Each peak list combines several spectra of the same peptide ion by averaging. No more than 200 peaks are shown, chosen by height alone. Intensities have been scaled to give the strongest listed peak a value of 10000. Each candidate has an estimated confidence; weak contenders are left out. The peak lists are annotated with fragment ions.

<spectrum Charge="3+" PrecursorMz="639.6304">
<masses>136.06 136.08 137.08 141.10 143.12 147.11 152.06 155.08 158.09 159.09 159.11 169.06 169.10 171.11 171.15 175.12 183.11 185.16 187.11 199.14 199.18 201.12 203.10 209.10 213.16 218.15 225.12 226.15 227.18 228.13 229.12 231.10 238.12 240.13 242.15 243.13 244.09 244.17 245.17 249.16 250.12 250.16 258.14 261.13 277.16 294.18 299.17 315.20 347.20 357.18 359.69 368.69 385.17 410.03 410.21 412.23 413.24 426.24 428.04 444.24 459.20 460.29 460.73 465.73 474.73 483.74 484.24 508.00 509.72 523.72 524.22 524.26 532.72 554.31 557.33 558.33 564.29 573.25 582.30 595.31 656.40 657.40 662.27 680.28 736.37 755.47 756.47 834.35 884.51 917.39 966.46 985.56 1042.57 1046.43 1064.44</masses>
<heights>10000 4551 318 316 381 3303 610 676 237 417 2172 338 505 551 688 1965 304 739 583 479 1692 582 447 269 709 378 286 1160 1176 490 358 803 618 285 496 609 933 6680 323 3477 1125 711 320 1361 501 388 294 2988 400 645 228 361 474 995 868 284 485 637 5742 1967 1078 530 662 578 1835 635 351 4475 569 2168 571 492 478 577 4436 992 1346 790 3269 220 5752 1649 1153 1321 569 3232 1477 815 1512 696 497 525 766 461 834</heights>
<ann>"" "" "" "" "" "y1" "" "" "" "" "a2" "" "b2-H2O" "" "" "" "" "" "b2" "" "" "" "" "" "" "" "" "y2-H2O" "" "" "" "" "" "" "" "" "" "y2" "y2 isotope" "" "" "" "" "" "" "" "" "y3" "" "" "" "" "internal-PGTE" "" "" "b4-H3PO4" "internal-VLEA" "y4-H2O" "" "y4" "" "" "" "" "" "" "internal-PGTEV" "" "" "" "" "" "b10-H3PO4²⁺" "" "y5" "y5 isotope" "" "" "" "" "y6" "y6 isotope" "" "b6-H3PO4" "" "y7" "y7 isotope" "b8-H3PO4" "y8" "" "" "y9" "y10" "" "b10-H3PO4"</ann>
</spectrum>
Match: SVS[Phospho]RST[Phospho]PGTEVVLEAPK (0.25); SVSRS[Phospho]T[Phospho]PGTEVVLEAPK (0.20); S[Phospho]VSRST[Phospho]PGTEVVLEAPK (0.20); SVS[Phospho]RS[Phospho]TPGTEVVLEAPK (0.15)

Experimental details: The sample analysed here came from Escherichia coli. Spectra were acquired by HCD fragmentation.